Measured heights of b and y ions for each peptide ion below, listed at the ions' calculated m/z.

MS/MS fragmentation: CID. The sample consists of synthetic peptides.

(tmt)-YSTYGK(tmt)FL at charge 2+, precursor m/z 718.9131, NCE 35
393.234:29 (b1),
480.266:19 (b2),
579.832:60 (b6^2),
581.313:29 (b3),
636.428:10 (y3),
653.366:100 (b7^2),
693.450:39 (y4),
744.377:14 (b4),
801.398:9 (b5),
856.513:32 (y5),
957.561:20 (y6),
1044.593:52 (y7)

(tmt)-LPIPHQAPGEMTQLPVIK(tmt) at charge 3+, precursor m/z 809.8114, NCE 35
343.254:7 (b1),
376.276:16 (y1),
394.255:2 (b5^2),
399.786:2 (y5^2),
440.307:1 (b2),
458.284:8 (b6^2),
463.815:2 (y6^2),
489.360:5 (y2),
493.803:16 (b7^2),
542.329:1 (b8^2),
553.391:13 (b3),
570.840:2 (b9^2),
588.428:4 (y3),
635.361:11 (b10^2),
644.381:6 (y9^2),
650.444:3 (b4),
685.481:92 (y4),
700.882:13 (b11^2),
721.418:21 (y11^2),
751.405:9 (b12^2),
756.937:10 (y12^2),
787.503:14 (b5),
798.565:11 (y5),
815.435:29 (b13^2),
820.966:1 (y13^2),
871.977:100 (b14^2),
889.495:1 (y14^2),
915.561:12 (b6),
920.503:2 (b15^2),
926.624:7 (y6),
938.022:14 (y15^2),
970.037:5 (b16^2),
986.598:24 (b7),
994.564:1 (y16^2),
1026.579:18 (b17^2),
1027.671:12 (y7),
1043.090:7 (y17^2),
1140.673:1 (b9),
1158.712:3 (y8),
1269.715:1 (b10),
1287.754:1 (y9),
1400.756:2 (b11),
1441.829:5 (y11),
1512.866:1 (y12)

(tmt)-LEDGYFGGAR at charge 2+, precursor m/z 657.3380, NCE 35
343.254:13 (b1),
360.199:2 (y4),
472.297:15 (b2),
507.267:4 (y5),
587.324:93 (b3),
644.345:7 (b4),
670.331:3 (y6),
727.352:100 (y7),
807.409:21 (b5),
842.379:16 (y8),
954.477:12 (b6),
971.422:15 (y9),
1011.498:6 (b7),
1068.520:8 (b8),
1139.557:10 (b9)

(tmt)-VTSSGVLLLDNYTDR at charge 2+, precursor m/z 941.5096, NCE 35
329.239:10 (b1),
430.286:6 (b2),
517.318:6 (b3),
554.257:2 (y4),
604.350:8 (b4),
639.838:4 (y11^2),
661.372:14 (b5),
668.300:100 (y5),
760.440:31 (b6),
777.394:6 (y14^2),
783.327:12 (y6),
873.524:31 (b7),
896.411:16 (y7),
986.608:29 (b8),
1009.495:14 (y8),
1099.692:16 (b9),
1122.579:16 (y9),
1214.719:73 (b10),
1221.647:4 (y10),
1278.669:10 (y11),
1328.762:4 (b11),
1365.701:8 (y12),
1452.733:10 (y13),
1491.826:2 (b12),
1553.781:31 (y14),
1592.873:6 (b13),
1707.900:29 (b14)

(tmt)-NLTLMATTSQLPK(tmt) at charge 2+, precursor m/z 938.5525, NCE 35
344.213:10 (b1),
376.276:20 (y1),
457.297:13 (b2),
473.328:100 (y2),
558.345:19 (b3),
586.413:15 (y3),
603.342:2 (y9^2),
659.884:3 (y10^2),
671.429:30 (b4),
710.408:2 (y11^2),
714.471:8 (y4),
801.503:21 (y5),
802.469:42 (b5),
873.507:42 (b6),
902.551:23 (y6),
974.554:18 (b7),
1003.599:22 (y7),
1074.636:26 (y8),
1075.602:18 (b8),
1162.634:7 (b9),
1205.676:23 (y9),
1290.693:21 (b10),
1318.760:14 (y10),
1403.777:44 (b11),
1419.808:12 (y11),
1500.829:5 (b12),
1532.892:4 (y12)

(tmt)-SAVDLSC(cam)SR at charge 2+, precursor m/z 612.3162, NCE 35
175.119:1 (y1),
262.151:2 (y2),
317.202:6 (b1),
388.239:10 (b2),
422.182:2 (y3),
487.308:11 (b3),
509.214:5 (y4),
602.335:100 (b4),
622.298:99 (y5),
715.419:13 (b5),
737.325:9 (y6),
802.451:11 (b6),
836.393:7 (y7),
907.430:10 (y8),
962.481:5 (b7),
1049.513:5 (b8)

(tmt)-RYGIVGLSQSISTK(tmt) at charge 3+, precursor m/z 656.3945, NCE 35
303.682:1 (b3^2),
360.224:2 (b4^2),
376.276:19 (y1),
386.271:1 (b1),
409.758:4 (b5^2),
438.269:8 (b6^2),
477.323:28 (y2),
490.285:1 (y7^2),
494.811:19 (b7^2),
538.327:14 (b8^2),
546.827:9 (y8^2),
564.355:100 (y3),
575.337:1 (y9^2),
602.356:39 (b9^2),
606.356:6 (b3),
624.872:7 (y10^2),
645.872:41 (b10^2),
677.440:24 (y4),
702.414:51 (b11^2),
719.440:5 (b4),
745.930:29 (b12^2),
764.472:34 (y5),
791.456:2 (y13^2),
796.454:9 (b13^2),
818.509:6 (b5),
875.530:8 (b6),
892.530:6 (y6),
979.562:6 (y7),
988.614:8 (b7),
1075.646:5 (b8),
1149.668:2 (y9),
1203.705:2 (b9),
1290.737:2 (b10)

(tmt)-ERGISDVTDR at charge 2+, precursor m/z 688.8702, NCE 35
359.213:6 (b1),
444.243:14 (b6^2),
490.262:84 (y4),
509.767:18 (y9^2),
515.314:8 (b2),
544.301:4 (b8^2),
601.814:42 (b9^2),
605.289:4 (y5),
862.427:14 (y8),
887.478:100 (b6),
986.547:2 (b7),
1018.528:2 (y9),
1202.621:74 (b9)

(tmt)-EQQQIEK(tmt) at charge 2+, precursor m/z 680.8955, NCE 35
359.213:36 (b1),
373.734:3 (y4^2),
376.276:100 (y1),
487.271:40 (b2),
501.793:3 (y6^2),
505.318:59 (y2),
615.330:58 (b3),
618.402:69 (y3),
743.389:57 (b4),
746.461:40 (y4),
856.473:44 (b5),
874.520:24 (y5),
985.515:97 (b6),
1002.578:41 (y6)

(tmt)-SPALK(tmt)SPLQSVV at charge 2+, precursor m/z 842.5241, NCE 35
317.202:15 (b1),
414.255:1 (b2),
432.245:1 (y4),
485.292:7 (b3),
521.837:15 (b6^2),
570.363:3 (b7^2),
598.376:8 (b4),
626.905:41 (b8^2),
635.900:8 (y10^2),
642.382:5 (y6),
684.427:11 (y11^2),
690.934:96 (b9^2),
729.414:6 (y7),
734.450:76 (b10^2),
783.985:100 (b11^2),
955.634:18 (b5),
1042.666:15 (b6),
1086.672:11 (y8),
1199.756:4 (y9),
1252.803:6 (b8),
1270.793:1 (y10),
1367.846:29 (y11)